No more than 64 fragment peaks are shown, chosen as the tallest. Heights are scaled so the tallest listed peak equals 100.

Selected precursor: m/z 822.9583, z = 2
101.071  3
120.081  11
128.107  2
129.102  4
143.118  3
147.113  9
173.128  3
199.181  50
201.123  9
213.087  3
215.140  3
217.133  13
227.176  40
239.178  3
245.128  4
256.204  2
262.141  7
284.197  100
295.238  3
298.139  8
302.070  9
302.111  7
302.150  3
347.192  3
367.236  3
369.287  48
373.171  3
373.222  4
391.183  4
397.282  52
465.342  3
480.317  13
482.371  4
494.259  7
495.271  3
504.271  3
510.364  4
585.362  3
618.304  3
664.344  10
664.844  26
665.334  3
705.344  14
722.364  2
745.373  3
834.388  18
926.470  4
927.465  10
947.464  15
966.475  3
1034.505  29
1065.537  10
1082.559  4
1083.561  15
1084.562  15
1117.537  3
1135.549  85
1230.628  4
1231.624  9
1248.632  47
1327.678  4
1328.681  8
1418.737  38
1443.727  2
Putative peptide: ILGLITSLESNLEDK - low; or LLGLITSLESNLEDK - low
These differ only by I and L, which have the same mass.
Neutral mass: 1643.902 Da
Fragment assignments (best match): 129.102 [y1-H2O] | 147.113 [y1] | 173.128 [internal SL-CO] | 199.181 [a2] | 201.123 [internal SL] | 215.140 [internal IT] | 227.176 [b2] | 256.204 [a3] | 262.141 [y2] | 284.197 [b3] | 369.287 [a4] | 373.171 [y3-H2O] | 391.183 [y3] | 397.282 [b4] | 482.371 [a5] | 504.271 [y4] | 510.364 [b5] | 618.304 [y5] | 705.344 [y6] | 834.388 [y7] | 947.464 [y8] | 1034.505 [y9] | 1117.537 [y10-H2O] | 1135.549 [y10] | 1230.628 [y11-H2O] | 1231.624 [y11-NH3] | 1248.632 [y11] | 1418.737 [y13]

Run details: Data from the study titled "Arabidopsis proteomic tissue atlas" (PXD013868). Taxonomy: Arabidopsis thaliana. Recorded for this sample: strain: Columbia-0; genotype: wild type. Digestion was done with trypsin. The measurements used Q Exactive HF as the mass spectrometer and HCD for fragmentation.